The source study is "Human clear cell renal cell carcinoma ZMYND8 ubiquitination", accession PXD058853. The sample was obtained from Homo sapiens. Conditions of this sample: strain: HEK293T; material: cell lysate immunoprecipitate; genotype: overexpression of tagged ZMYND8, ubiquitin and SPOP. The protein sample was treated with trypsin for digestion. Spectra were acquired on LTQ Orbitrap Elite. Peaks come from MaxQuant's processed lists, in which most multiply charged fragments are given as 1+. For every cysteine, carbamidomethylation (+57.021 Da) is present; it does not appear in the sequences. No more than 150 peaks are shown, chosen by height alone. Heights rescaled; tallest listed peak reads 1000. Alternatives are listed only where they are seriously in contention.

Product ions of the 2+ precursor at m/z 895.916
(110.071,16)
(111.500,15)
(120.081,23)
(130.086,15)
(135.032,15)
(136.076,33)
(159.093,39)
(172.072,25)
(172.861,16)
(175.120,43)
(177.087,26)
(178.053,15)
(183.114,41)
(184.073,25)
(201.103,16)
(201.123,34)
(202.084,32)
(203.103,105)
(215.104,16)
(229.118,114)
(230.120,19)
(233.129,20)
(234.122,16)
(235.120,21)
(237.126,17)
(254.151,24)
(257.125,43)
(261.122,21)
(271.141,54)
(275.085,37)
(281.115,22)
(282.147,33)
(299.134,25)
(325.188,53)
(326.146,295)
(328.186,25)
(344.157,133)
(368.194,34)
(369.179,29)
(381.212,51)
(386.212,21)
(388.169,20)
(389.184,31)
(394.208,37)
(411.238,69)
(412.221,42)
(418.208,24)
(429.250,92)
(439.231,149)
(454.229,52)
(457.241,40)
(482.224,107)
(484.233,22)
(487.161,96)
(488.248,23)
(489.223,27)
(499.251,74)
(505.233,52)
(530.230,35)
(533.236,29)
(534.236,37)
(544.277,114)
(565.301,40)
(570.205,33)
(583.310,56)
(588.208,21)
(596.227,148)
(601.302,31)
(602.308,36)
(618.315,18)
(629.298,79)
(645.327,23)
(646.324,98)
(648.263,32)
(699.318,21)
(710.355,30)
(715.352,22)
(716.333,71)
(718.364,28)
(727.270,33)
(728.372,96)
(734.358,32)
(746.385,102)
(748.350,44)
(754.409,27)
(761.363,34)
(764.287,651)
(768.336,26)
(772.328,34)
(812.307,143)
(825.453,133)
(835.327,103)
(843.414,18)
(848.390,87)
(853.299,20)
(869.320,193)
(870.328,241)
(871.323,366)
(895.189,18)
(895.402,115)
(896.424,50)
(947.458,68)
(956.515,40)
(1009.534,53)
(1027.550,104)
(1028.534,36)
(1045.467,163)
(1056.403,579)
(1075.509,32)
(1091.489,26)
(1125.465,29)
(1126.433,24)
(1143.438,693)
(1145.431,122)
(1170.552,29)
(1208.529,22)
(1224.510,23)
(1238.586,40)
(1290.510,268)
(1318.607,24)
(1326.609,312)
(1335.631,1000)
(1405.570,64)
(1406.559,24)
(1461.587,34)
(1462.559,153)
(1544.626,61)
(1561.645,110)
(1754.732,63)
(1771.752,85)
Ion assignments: 136.076: Y immonium; 177.087: y2; 203.103: b2; 282.147: b3-H2O; 565.301: b6-H2O; 583.310: b6; 728.372: b7-H2O; 746.385: b7; 764.287: y8; 835.327: y9; 843.414: b8; 956.515: b9; 1009.534: b10-H2O; 1027.550: b10; 1045.467: y11; 1208.529: y12
Suggested sequence: TTPPSVYPLAPGCGDTTG - 0.90
Modified residues: only the fixed ones
Elemental formula: C77H119N19O28S
Calculated monoisotopic mass: 1789.8193 Da
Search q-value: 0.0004
Observed mass: 1789.817 Da
Peptide ends: one end was not made by the enzyme